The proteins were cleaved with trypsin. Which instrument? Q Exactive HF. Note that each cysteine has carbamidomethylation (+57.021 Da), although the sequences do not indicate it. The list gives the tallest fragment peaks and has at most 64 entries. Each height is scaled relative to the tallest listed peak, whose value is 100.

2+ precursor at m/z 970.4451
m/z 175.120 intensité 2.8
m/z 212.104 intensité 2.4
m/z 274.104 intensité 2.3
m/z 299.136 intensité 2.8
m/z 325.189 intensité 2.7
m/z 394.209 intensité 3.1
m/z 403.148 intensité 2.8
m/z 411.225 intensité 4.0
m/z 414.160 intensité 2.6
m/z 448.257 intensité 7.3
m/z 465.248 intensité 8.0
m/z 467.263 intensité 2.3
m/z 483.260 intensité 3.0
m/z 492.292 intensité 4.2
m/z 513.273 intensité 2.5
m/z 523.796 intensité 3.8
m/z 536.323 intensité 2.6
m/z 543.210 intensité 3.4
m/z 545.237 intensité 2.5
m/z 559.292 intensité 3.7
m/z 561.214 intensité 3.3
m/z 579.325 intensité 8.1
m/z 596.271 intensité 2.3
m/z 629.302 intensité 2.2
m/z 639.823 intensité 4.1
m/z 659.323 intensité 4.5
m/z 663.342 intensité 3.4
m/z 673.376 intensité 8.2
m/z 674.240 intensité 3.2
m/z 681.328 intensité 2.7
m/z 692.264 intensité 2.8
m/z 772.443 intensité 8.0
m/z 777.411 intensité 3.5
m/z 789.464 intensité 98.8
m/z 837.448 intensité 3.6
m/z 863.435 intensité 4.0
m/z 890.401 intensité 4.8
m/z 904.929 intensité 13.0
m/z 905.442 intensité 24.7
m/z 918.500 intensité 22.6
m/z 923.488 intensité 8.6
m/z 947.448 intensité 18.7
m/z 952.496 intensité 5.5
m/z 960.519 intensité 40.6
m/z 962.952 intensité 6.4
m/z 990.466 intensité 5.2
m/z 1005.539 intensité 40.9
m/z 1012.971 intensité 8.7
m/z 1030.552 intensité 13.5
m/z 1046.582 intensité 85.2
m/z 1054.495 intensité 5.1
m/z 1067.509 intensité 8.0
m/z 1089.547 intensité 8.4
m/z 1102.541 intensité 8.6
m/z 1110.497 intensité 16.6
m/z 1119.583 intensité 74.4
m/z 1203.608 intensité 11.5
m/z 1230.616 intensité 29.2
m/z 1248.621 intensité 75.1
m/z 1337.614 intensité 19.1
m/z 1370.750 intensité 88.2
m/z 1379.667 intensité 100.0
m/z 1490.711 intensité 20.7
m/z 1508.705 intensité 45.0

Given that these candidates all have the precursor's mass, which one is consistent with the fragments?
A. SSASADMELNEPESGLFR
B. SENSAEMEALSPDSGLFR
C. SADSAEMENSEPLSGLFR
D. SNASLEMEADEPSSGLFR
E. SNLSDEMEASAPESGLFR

C; SADSAEMENSEPLSGLFR. A count of matched b and y ions gives 3 for A, 3 for B, 13 for C, 3 for D and 3 for E.

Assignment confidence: near certain
Annotated peaks: 175.120 [y1 +R] | 492.292 [y4 +GLF] | 579.325 [y5 +S] | 789.464 [y7 +PL] | 918.500 [y8 +E] | 1005.539 [y9 +S] | 1119.583 [y10 +N] | 1248.621 [y11 +E] | 1379.667 [y12 +M] | 1508.705 [y13 +E] | 274.104 [b3 +SAD] | 561.214 [b6 +SAE] | 692.264 [b7 +M] | 772.443 [y7-NH3] | 1102.541 [y10-NH3] | 1230.616 [y11-H2O] | 681.328 [y12-H2O^2] | 1490.711 [y13-H2O] | 414.160 [b5-H2O] | 543.210 [b6-H2O] | 674.240 [b7-H2O] | 403.148 [int(DSAE)]